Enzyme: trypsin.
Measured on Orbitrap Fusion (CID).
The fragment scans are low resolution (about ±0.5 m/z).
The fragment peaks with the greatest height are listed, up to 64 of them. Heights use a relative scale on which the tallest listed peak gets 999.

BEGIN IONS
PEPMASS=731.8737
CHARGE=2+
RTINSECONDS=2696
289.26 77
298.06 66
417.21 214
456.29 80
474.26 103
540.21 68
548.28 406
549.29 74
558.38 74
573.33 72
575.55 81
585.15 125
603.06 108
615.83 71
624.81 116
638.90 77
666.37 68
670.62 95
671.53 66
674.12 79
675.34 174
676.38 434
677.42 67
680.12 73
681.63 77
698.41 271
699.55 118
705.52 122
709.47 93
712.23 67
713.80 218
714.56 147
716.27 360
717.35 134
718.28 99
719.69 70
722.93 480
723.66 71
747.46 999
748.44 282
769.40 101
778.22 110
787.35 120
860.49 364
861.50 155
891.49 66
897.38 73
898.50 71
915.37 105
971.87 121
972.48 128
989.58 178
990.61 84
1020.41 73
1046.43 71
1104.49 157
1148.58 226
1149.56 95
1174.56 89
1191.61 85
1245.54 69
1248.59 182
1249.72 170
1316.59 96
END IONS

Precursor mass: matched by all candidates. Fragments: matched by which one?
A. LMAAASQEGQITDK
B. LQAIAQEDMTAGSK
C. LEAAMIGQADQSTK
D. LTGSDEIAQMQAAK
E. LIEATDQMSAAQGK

Chosen: D (LTGSDEIAQMQAAK). The counts of b and y ions that match are 2 for A, 4 for B, 7 for C, 21 for D and 4 for E.

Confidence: 0.99
Peak identities: y3 at 289.26, y4 at 417.21, b5-H2O at 456.29, b5 at 474.26, y5 at 548.28, y5 13C at 549.29, b6-H2O at 585.15, y12-H2O++ at 615.83, y12++ at 624.81, y13-H2O++ at 666.37, y13++ at 675.34, y6 at 676.38, y6 13C at 677.42, b7-H2O at 698.41, b7-H2O 13C at 699.55, b7 at 716.27, b7 13C at 717.35, parent-H2O++ at 722.93, y7 at 747.46, y7 13C at 748.44, b8-H2O at 769.40, b8 at 787.35, y8 at 860.49, y8 13C at 861.50, b9-H2O at 897.38, b9 at 915.37, y9-NH3 at 972.48, y9 at 989.58, y9 13C at 990.61, b10 at 1046.43, y10 at 1104.49, b11 at 1174.56, y11 at 1191.61, b12 at 1245.54, y12 at 1248.59, y12 13C at 1249.72, b13 at 1316.59